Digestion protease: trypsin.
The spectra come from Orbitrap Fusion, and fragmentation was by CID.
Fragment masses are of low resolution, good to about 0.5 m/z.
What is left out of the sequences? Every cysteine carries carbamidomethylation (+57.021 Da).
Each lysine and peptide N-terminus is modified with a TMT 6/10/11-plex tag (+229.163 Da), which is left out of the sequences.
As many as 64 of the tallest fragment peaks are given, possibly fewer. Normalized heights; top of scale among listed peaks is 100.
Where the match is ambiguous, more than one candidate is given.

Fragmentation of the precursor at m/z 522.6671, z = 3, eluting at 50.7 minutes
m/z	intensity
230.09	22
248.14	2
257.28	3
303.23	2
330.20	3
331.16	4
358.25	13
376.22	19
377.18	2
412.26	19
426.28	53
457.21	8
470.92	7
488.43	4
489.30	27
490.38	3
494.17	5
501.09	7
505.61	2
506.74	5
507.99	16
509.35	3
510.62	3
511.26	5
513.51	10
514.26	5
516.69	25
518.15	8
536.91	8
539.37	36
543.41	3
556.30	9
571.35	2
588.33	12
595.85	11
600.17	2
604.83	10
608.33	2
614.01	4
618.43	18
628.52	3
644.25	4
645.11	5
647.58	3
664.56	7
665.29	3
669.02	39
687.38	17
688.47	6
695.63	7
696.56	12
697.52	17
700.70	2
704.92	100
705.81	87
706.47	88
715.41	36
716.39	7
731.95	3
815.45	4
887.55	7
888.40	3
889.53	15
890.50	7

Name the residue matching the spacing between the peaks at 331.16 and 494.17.
The gap amounts to 163.01; the matching residue is tyrosine (Y) at residue mass 163.06.

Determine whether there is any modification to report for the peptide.
Nope.

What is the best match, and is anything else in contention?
{"TYKPEIK": "confident"}

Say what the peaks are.
303.23  a(1)
331.16  b(1)
358.25  y(4)++ or y(1)-H2O
376.22  y(1)
377.18  y(1) isotope
426.28  b(3)++
489.30  y(2)
490.38  y(2) isotope
494.17  b(2)
516.69  precursor-H2O+++
536.91  y(5)++
539.37  b(5)++
595.85  b(6)++
618.43  y(3) or y(6)++
715.41  y(4)
716.39  y(4) isotope